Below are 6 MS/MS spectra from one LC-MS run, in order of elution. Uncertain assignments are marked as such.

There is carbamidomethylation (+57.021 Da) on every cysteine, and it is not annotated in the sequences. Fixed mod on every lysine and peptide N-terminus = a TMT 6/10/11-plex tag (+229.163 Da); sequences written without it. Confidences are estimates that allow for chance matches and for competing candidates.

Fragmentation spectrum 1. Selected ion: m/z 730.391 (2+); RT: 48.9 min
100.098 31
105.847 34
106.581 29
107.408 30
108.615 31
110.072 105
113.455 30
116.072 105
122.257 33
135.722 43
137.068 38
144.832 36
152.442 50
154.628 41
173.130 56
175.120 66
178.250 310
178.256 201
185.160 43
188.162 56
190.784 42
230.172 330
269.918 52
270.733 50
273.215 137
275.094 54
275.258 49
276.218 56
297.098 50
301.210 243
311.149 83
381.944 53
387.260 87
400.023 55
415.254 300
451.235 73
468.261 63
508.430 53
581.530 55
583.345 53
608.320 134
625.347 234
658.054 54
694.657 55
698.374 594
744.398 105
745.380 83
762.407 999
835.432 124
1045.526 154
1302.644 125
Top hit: ANPADHPLSH[Oxidation]R
Assignment confidence: 0.70
Competing matches: ANPADHP[Oxidation]LSHR (confidence 0.05)
Annotated peaks (best match):
- y(1), 175.120
- y(5), 625.347
- y(6), 762.407
- y(9), 1045.526
- b(1), 301.210
- b(2), 415.254
- b(4), 583.345
- b(5), 698.374
- b(6), 835.432
- y(2)-NH3, 311.149
- y(5)-NH3, 608.320
- y(6)-H2O, 744.398
- y(6)-NH3, 745.380
- a(1), 273.215
- a(2), 387.260
- int(PLSH[Oxidation]), 451.235
- imm. H, 110.072
- tag ion, 230.172

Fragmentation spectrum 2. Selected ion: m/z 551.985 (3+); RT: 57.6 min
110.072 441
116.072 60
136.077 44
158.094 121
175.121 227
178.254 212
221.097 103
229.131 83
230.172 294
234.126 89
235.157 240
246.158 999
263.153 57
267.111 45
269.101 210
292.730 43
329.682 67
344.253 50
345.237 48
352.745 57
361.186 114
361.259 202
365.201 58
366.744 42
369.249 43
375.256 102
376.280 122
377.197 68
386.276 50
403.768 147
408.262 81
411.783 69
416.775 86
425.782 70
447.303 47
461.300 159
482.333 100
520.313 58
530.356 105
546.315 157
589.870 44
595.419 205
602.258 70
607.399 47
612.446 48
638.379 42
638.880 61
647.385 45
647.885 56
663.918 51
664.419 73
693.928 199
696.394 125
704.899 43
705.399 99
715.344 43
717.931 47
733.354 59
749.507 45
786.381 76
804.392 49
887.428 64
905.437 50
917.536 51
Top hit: no reliable match

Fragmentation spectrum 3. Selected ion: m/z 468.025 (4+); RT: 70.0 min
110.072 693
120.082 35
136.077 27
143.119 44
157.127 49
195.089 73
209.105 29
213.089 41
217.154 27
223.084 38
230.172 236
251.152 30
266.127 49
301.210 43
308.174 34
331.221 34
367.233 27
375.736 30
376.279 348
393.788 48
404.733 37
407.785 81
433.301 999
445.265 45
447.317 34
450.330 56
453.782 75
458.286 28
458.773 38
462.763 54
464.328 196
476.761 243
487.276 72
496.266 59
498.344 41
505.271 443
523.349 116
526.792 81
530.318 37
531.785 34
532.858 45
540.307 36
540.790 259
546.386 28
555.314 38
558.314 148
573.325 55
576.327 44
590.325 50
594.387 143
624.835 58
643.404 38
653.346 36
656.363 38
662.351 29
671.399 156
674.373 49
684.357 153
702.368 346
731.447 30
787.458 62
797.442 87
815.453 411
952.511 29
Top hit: no reliable match

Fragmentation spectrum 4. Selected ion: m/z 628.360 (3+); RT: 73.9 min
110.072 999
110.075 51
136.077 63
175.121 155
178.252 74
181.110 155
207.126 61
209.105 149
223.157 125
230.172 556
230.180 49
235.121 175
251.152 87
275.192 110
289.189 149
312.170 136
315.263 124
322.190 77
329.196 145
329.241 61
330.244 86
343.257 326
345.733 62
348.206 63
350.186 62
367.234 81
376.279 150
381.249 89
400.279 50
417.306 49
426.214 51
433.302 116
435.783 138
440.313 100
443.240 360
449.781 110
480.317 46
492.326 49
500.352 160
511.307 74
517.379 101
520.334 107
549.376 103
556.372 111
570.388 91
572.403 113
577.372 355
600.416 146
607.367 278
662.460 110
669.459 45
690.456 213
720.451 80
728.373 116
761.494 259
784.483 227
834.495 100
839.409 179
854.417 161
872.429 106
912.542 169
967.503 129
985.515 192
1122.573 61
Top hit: unassigned

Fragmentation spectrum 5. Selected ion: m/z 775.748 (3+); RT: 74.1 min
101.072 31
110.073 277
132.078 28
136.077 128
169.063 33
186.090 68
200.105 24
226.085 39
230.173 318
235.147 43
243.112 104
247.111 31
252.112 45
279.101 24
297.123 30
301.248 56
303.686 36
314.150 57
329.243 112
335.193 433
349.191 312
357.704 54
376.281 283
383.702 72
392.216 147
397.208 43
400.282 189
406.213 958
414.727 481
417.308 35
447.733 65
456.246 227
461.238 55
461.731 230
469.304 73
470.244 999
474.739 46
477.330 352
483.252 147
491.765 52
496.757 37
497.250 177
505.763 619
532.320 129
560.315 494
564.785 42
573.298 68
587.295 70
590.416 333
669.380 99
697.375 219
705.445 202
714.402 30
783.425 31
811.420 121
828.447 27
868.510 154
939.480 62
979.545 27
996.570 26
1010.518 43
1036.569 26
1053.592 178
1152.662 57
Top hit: VACHNQAYVGQYDLTK
Assignment confidence: 0.99
Competing matches: none in contention
PTMs: only the fixed ones; Calculated monoisotopic mass: 2324.1989 Da; Source protein: Pyruvate:ferredoxin oxidoreductase (Dhaf_0054, B8FY18)
Annotated peaks:
- y(1), 376.281
- y(2), 477.330
- y(3), 590.416
- y(4), 705.445
- y(5), 868.510
- y(6), 996.570
- y(7), 1053.592
- y(8), 1152.662
- b(1), 329.243
- b(2), 400.282
- b(3), 560.315
- b(4), 697.375
- b(4)^2, 349.191
- b(5), 811.420
- b(5)^2, 406.213
- b(6), 939.480
- b(6)^2, 470.244
- b(7), 1010.518
- b(7)^2, 505.763
- b(8)^2, 587.295
- y(6)-NH3, 979.545
- y(7)-NH3, 1036.569
- b(5)-H2O^2, 397.208
- b(6)-H2O^2, 461.238
- b(6)-NH3^2, 461.731
- b(7)-H2O^2, 496.757
- b(7)-NH3^2, 497.250
- a(1), 301.248
- a(3), 532.320
- a(4), 669.380
- a(5), 783.425
- int(GQ), 186.090
- int(QA), 200.105
- int(NQ), 243.112
- int(HN), 252.112
- int(YD), 279.101
- int(NQA), 314.150
- imm. Q, 101.072
- imm. H, 110.073
- imm. Y, 136.077
- tag ion, 230.173

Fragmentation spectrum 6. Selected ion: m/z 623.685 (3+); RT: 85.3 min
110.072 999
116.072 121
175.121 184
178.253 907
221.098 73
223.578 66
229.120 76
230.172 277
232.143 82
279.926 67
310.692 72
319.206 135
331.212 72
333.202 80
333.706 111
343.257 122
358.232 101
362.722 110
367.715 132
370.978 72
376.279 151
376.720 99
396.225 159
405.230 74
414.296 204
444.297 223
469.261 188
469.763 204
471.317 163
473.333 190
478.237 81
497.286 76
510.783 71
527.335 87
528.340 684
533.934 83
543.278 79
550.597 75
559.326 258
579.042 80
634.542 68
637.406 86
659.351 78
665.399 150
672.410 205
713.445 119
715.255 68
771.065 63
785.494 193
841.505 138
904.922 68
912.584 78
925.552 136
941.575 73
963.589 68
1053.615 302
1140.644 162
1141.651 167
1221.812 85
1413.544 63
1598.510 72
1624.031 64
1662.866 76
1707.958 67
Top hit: IANHSGAGM[Oxidation]LIDIVGR
Assignment confidence: 0.99
Competing matches: none in contention
PTMs: oxidation on M9; Calculated monoisotopic mass: 1868.0141 Da; Source protein: NADH:flavin oxidoreductase/NADH oxidase (Dhaf_1659, B8FPP1)
Annotated peaks:
- y(1), 175.121
- y(2), 232.143
- y(3), 331.212
- y(4), 444.297
- y(5), 559.326
- y(6), 672.410
- y(7), 785.494
- b(1), 343.257
- b(2), 414.296
- b(3), 528.340
- b(4), 665.399
- b(4)^2, 333.202
- b(5)^2, 376.720
- b(6)^2, 405.230
- b(8)^2, 469.261
- y(9)-CH4SO, 925.552
- y(11)-CH4SO, 1053.615
- y(12)-CH4SO, 1140.644
- b(5)-H2O^2, 367.715
- b(6)-H2O^2, 396.225
- a(4), 637.406
- int(ID), 229.120
- imm. H, 110.072
- tag ion, 230.172
- b(8)^2+i, 469.763
- y(12)-CH4SO+i, 1141.651

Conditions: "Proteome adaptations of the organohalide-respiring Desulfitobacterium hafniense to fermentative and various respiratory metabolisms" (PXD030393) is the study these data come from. The biological source of the sample is Desulfitobacterium hafniense DCB-2. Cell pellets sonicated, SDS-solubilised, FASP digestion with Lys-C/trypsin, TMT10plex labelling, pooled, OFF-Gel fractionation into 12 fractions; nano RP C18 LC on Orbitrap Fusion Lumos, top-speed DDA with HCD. Enzyme: trypsin. Spectra were acquired by HCD fragmentation; the instrument was Orbitrap Fusion Lumos.